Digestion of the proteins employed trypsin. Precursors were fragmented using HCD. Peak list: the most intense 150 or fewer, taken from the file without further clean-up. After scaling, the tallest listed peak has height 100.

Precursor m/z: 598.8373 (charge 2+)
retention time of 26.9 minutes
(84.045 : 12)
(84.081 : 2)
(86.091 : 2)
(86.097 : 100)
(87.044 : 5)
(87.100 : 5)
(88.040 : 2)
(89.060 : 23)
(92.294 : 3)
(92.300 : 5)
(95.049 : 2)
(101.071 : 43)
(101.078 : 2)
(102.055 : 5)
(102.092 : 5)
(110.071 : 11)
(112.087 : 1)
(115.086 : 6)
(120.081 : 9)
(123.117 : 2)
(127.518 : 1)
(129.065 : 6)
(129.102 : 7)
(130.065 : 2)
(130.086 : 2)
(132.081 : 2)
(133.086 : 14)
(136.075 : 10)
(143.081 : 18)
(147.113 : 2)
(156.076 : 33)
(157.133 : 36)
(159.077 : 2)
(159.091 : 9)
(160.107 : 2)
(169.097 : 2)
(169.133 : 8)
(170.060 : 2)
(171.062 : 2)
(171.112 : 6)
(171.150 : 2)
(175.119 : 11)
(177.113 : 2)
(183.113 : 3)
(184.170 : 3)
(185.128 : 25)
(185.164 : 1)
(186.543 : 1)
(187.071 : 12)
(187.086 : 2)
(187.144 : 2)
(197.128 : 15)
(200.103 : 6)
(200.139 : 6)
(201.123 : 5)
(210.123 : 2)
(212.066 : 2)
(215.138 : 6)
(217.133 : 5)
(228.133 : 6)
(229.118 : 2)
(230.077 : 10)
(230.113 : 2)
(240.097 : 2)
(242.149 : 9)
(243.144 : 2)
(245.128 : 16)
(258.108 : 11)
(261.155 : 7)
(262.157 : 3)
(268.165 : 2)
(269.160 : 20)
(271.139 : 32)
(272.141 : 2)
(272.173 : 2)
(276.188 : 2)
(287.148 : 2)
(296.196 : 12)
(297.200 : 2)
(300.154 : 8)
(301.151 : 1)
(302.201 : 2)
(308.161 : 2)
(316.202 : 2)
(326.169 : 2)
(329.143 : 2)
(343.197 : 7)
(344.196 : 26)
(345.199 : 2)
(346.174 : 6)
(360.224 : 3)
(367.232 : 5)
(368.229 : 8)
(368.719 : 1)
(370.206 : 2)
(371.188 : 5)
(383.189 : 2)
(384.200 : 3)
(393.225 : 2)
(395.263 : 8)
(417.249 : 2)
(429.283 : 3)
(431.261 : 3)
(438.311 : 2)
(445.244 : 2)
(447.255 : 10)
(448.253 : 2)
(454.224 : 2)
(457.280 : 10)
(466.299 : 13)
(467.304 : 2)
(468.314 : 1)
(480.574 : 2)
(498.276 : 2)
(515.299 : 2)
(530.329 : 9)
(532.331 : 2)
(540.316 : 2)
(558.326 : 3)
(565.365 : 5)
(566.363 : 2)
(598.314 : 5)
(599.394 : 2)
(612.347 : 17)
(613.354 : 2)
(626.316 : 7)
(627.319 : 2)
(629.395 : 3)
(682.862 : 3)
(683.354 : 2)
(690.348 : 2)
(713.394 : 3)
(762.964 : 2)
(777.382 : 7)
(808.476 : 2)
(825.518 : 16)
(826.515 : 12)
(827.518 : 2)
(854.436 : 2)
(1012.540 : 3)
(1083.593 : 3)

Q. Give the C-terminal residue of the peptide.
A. Histidine (H).

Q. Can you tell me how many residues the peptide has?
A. Residues: 11.

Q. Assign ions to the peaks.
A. [(156.076, "y1 +H"), (269.160, "y2 +L"), (368.229, "y3 +V"), (515.299, "y4 +F"), (612.347, "y5 +P"), (713.394, "y6 +T"), (1012.540, "y9 +GEL"), (1083.593, "y10 +A"), (185.128, "b2 +LA"), (242.149, "b3 +G"), (371.188, "b4 +E"), (808.476, "y7-H2O"), (157.133, "a2"), (343.197, "a4"), (240.097, "AGE-H2O internal"), (258.108, "AGE internal"), (300.154, "GEL internal"), (344.196, "PFV internal"), (346.174, "TPF internal"), (445.244, "TPFV internal"), (457.280, "PFVL internal"), (84.045, "immonium E-H2O"), (86.097, "immonium L/I"), (102.055, "immonium E"), (110.071, "immonium H"), (120.081, "immonium F"), (87.100, "immonium L/I 13C"), (345.199, "PFV internal 13C"), (613.354, "y5 13C")]

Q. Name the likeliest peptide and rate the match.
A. LAGELTPFVLH [near certain, 99%]

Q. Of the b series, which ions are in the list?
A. b2, b3 and b4.

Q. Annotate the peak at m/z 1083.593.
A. m/z 1083.593 = y10; the last 10 residues (AGELTPFVLH), charge 1+.

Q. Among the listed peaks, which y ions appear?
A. y1, y2, y3, y4, y5, y6, y9 and y10.